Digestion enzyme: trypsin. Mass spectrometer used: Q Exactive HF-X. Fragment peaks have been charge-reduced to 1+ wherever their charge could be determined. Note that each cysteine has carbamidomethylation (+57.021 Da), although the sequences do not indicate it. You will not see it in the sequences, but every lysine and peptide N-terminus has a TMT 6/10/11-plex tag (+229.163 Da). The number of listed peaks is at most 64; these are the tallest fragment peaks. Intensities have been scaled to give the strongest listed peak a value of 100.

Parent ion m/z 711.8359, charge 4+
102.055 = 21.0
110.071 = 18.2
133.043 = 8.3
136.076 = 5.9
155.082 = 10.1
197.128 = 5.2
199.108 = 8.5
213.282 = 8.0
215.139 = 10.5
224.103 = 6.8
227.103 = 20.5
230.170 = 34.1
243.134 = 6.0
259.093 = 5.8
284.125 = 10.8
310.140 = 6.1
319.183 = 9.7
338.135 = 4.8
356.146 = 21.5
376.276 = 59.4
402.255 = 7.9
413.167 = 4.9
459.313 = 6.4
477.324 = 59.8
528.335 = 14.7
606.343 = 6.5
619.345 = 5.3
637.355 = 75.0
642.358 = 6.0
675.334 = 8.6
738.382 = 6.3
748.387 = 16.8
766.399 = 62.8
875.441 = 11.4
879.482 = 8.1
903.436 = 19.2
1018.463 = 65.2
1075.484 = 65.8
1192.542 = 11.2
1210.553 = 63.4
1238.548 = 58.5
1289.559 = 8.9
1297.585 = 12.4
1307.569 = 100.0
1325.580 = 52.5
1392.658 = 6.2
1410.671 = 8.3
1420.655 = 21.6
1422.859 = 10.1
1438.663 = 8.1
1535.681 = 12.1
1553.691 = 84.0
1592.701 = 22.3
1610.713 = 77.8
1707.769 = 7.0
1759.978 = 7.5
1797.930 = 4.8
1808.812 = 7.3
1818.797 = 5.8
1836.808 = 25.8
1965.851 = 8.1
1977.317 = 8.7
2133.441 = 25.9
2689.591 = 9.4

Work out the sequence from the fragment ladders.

The precursor ion at m/z 711.8359 carries charge 4+, so its neutral mass is 2843.314 Da.

y series | from C-terminus | start H2O + H+ (19.018):
y1 376.276: +357.258 = K(+229.16)
y2 477.324: +101.048 = T
y3 637.355: +160.031 = C(+57.02)
y4 766.399: +129.044 = E
y5 879.482: +113.083 = L/I
Final y -> MH+: 1964.84 = a gap, not read here

b ladder from the N-terminus, baseline proton = 1.007:
b2 402.255: +401.248 = a mass that would fit A + T, after taking off the terminal +229.16
b4 606.343: +204.088 = a mass that would fit F + G
b6 903.436: +297.093 = a mass that would fit C(+57.02) + H
b7 1018.463: +115.027 = D
b8 1075.484: +57.021 = G
b9 1238.548: +163.064 = Y
b10 1325.580: +87.032 = S
b11 1438.663: +113.083 = L/I
b12 1553.691: +115.028 = D
b13 1610.713: +57.022 = G
b14 1707.769: +97.056 = P
b15 1836.808: +129.039 = E
b16 1965.851: +129.043 = E

So far the sequence reads [gap 401.248][gap 204.088][gap 297.093]DGYSLDGPEELECTK, with masses in place of the unread parts. L = Leu or Ile.

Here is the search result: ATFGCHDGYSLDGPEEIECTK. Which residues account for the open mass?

The gap of 401.248 is [TMT6plex]-AT, calculated 401.248.
The gap of 204.088 is FG, calculated 204.090.
The gap of 297.093 is C[Carbamidomethyl]H, calculated 297.090.
The peptide's calculated mass is 2843.315 Da.

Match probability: 99%
Peak labels: 376.276 = y1 | 477.324 = y2 | 637.355 = y3 | 319.183 = y3^2 | 766.399 = y4 | 879.482 = y5 | 402.255 = b2 | 606.343 = b4 | 903.436 = b6 | 1018.463 = b7 | 1075.484 = b8 | 1238.548 = b9 | 1325.580 = b10 | 1438.663 = b11 | 1553.691 = b12 | 1610.713 = b13 | 1707.769 = b14 | 1836.808 = b15 | 1965.851 = b16 | 459.313 = y2-18 | 619.345 = y3-18 | 748.387 = y4-18 | 1307.569 = b10-18 | 1420.655 = b11-18 | 1535.681 = b12-18 | 1592.701 = b13-18 | 1818.797 = b15-18 | 875.441 = a6 | 1210.553 = a9 | 1297.585 = a10 | 1410.671 = a11 | 1808.812 = a15 | 155.082 = internal GP | 199.108 = internal PE-28 | 215.139 = internal EI-28 | 227.103 = internal PE | 243.134 = internal EI | 259.093 = internal EE | 284.125 = internal GPE | 338.135 = internal PEE-18 | 356.146 = internal PEE | 413.167 = internal GPEE | 102.055 = Imm-E | 110.071 = Imm-H | 133.043 = Imm-C(cam) | 136.076 = Imm-Y | 230.170 = cleaved tag